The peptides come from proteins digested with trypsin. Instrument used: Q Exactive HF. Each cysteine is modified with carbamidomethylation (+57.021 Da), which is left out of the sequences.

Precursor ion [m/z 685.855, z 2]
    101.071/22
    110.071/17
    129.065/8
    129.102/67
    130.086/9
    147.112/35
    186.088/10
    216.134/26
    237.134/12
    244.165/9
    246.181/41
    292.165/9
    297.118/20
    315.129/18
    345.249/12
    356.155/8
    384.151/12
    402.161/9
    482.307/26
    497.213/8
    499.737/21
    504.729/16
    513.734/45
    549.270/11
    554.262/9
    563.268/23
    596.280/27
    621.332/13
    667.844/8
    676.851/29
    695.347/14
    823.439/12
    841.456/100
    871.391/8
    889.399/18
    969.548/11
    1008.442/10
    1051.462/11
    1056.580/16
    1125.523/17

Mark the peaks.
147.112 (y1) | 246.181 (y2) | 345.249 (y3) | 482.307 (y4) | 841.456 (y7) | 969.548 (y8) | 1056.580 (y9) | 621.332 (y11(2+)) | 315.129 (b3) | 402.161 (b4) | 889.399 (b8) | 513.734 (b9(2+)) | 1125.523 (b10) | 563.268 (b10(2+)) | 129.102 (y1-H2O) | 130.086 (y1-NH3) | 823.439 (y7-H2O) | 297.118 (b3-H2O) | 384.151 (b4-H2O) | 871.391 (b8-H2O) | 1008.442 (b9-H2O) | 504.729 (b9-H2O(2+)) | 554.262 (b10-H2O(2+)) | 676.851 (parent-H2O(2+)) | 186.088 (internal GQ) | 216.134 (internal SK) | 237.134 (internal HV) | 497.213 (internal PFDH) | 596.280 (internal PFDHV) | 695.347 (internal PFDHVV) | 101.071 (imm. Q) | 110.071 (imm. H)

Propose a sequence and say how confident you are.
EGQSKPFDHVVK
ID confidence: high, 99%